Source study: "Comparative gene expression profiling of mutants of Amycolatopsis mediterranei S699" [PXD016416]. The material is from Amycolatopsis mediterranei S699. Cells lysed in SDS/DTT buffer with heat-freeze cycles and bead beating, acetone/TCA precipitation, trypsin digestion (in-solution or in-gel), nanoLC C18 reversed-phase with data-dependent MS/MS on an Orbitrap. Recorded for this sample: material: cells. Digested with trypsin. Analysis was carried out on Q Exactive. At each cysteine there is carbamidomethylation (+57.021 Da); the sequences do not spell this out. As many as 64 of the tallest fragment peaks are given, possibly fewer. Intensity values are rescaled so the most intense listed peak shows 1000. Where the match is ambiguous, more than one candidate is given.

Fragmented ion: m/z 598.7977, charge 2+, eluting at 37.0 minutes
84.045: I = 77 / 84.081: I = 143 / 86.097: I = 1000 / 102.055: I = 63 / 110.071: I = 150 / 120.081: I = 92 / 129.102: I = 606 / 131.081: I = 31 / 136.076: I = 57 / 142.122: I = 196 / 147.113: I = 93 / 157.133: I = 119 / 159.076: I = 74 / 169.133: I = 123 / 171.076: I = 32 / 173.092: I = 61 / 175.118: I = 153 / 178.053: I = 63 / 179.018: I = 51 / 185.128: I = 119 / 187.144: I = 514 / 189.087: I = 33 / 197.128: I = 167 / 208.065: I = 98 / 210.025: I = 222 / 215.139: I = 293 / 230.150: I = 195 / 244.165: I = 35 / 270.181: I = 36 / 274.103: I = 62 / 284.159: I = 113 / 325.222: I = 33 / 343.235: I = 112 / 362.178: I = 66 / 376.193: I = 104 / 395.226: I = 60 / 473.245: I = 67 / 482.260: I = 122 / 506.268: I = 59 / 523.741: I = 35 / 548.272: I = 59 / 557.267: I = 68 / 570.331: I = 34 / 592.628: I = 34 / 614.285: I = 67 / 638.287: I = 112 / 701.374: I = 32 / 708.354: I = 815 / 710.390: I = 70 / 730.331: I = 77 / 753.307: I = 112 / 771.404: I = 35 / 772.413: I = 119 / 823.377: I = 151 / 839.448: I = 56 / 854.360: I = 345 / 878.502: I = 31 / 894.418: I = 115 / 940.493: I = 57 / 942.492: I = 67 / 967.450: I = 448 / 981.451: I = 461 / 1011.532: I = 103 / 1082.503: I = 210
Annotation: 175.118 [y1], 376.193 [y3], 638.287 [y5], 753.307 [y6], 854.360 [y7], 967.450 [y8], 548.272 [y9++], 230.150 [b2], 343.235 [b3], 325.222 [b3-H2O], 84.081 [imm(K-NH3)], 86.097 [imm(L/I)], 120.081 [imm(F)]
Best match: TKLTDFDSNR
Assignment confidence: secure, 98%
PTMs: none | Precursor error: -2.1 ppm | Intensity explained: 31% | Source protein: DNA gyrase subunit A (gyrA, A0A9R0NQ08) | Observed mass: 1195.581 Da | Order not fixed by the main ion series: F6-D7, S8-N9
Another precursor seems to contribute: ITSADPESTFK (2+, m/z 598.30): 147.113 [y1], 215.139 [b2], 395.226 [y3], 482.260 [y4], 708.354 [y6], 823.377 [y7], 894.418 [y8], 981.451 [y9], 1082.503 [y10]